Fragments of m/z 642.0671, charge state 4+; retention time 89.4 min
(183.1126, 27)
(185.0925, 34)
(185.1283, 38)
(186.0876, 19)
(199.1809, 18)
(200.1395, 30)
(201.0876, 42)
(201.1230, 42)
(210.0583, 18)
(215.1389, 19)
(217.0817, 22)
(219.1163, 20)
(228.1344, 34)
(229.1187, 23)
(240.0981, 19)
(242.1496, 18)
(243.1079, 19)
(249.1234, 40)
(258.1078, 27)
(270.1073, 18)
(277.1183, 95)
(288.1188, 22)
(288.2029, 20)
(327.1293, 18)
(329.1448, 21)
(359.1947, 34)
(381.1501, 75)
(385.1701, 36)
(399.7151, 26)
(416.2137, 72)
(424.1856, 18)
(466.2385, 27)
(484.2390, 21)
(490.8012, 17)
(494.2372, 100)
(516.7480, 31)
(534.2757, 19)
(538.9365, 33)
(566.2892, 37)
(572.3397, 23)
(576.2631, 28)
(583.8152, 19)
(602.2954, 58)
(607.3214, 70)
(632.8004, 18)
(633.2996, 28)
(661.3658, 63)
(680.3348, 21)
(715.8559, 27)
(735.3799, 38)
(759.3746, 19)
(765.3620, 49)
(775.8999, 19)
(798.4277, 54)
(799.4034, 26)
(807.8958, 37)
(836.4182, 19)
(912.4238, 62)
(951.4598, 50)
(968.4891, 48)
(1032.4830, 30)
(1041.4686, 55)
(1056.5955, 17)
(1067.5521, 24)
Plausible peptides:
- DGAHIIQTDPSAEVVSM[Oxidation]HGTSIGAR, high
Mass error: +4.0 ppm
Bond coverage: 13 of 24
Protein's organism: Caenorhabditis elegans
Residues the ladder does not order: D1-H4, E13-V14, S16-M17, G19-R25
Labelled peaks: int(IGA) 242.1496; int(SAE-H2O) 270.1073; int(SAE) 288.1188; b7-H2O 2+ 359.1947; b4 381.1501; int(PSAE) 385.1701; y8 2+ 399.7151; a5 466.2385; int(PSAEV) 484.2390; b5 494.2372; y10 2+ 516.7480; y16 3+ 538.9365; y11 2+ 566.2892; b6 607.3214; y7 661.3658; y13 2+ 680.3348; y14 2+ 715.8559; b7 735.3799; y15 2+ 759.3746; y16-CH4SO 2+ 775.8999; y8 798.4277; y16 2+ 807.8958; b8 836.4182; b9 951.4598; y10-CH4SO 968.4891; y10 1032.4830

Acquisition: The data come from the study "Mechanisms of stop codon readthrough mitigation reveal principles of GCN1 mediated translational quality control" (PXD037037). The study covers Caenorhabditis elegans and Homo sapiens. The peptides result from digestion with trypsin. The fragmentation method was HCD, and the measurements were made on Q Exactive HF.